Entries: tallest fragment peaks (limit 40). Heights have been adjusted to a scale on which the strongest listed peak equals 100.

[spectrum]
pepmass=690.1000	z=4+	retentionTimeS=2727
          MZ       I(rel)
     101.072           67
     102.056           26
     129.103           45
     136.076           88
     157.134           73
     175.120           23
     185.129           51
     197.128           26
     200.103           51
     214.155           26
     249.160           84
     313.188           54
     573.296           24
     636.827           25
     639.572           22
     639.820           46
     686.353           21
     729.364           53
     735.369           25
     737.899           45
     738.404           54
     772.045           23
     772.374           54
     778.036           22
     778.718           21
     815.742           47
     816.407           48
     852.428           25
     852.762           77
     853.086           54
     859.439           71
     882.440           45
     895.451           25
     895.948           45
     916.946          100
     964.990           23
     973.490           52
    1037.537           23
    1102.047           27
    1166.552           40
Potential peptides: {"IAQLEEQLDNETKERQAAC(cam)KQVR": 0.90}
Molecular formula: C113H193N37O41S; Monoisotopic mass: 2756.3875 Da; Matched intensity: 47%; From protein: Myosin-9 (MYH9, P35579); Observed mass: 2756.371 Da; Order taken from the database: I1-A2, N10-E11, T12-V22
Marked peaks: 101.07 = imm Q, 102.06 = imm E, 157.13 = a2, 175.12 = y1, 185.13 = b2, 313.19 = b3, 573.30 = y14+++, 737.90 = y12++, 738.40 = y12++ iso1, 778.04 = y19+++, 815.74 = y20+++, 859.44 = y14++, 916.95 = y15++, 964.99 = y16-NH3++, 973.49 = y16++, 1037.54 = y17++, 1102.05 = y18++, 1166.55 = y19++

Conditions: The sample material stems from Homo sapiens. The sample was digested using trypsin. The experiment used HCD for fragmentation.